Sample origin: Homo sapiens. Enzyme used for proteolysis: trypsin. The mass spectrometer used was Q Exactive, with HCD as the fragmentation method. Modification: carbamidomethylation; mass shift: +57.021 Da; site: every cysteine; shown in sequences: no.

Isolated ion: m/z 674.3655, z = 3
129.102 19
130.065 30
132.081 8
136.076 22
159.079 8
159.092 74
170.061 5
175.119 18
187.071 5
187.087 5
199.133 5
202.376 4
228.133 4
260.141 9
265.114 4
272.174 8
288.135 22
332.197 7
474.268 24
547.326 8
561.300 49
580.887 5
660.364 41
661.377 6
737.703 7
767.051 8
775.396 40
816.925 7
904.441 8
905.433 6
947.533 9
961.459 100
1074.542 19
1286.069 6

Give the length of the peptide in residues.
Its length is 18 residues.

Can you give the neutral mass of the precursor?
First m/z − 1.00728, then × 3: 2020.075 Da.

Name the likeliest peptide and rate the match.
SKFALITWIGEN(+0.98)VSGLQ(+0.98)R
Probability correct: 98%

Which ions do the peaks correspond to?
159.09 is Imm-W; 175.12 is y1; 187.07 is int(GE); 260.14 is int(TW-28); 288.14 is int(TW); 332.20 is int(FAL); 474.27 is y4; 547.33 is b5; 561.30 is y5; 660.36 is y6; 775.40 is y7; 904.44 is y8; 947.53 is b8; 961.46 is y9; 1074.54 is y10

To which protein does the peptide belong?
Coactosin-like protein (COTL1, Q14019), residues 74 to 91.

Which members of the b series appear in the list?
b5 and b8.